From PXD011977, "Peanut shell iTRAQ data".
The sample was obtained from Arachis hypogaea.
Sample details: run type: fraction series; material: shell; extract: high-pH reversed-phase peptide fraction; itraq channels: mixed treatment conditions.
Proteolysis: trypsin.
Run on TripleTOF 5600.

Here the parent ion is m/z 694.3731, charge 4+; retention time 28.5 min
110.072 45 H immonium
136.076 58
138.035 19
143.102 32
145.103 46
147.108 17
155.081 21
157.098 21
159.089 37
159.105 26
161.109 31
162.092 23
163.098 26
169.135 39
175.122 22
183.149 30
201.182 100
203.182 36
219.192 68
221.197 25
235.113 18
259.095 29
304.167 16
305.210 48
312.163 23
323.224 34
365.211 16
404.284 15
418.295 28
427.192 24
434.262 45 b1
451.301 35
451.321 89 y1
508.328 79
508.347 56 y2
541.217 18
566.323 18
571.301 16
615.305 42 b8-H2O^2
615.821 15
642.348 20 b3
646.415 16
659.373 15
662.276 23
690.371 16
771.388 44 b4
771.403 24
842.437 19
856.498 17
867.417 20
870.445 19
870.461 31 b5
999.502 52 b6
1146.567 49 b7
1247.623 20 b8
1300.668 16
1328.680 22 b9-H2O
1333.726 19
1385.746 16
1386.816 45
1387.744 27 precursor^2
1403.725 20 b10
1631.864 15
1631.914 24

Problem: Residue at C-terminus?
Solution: Residue: lysine (K).

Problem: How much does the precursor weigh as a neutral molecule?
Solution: That works out to 2773.463 Da: (m/z − 1.00728) × 4.

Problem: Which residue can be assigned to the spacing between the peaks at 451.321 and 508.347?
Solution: That is a gap of 57.026, so it matches glycine (G) (residue mass 57.021).

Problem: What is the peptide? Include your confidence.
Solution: (itraq8)-EHAEVEFTVGPIPVDDNIGK(itraq8) [99%]

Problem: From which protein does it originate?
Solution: Alpha-mannosidase (Ahy_A06g029472, A0A445CTG4), residues 693 to 712.

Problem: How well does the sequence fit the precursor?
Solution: Calc. m/z 694.3760, error -4.1 ppm.

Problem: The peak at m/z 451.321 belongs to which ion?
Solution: That peak, m/z 451.321, is y1: the last residue (K), charge 1+.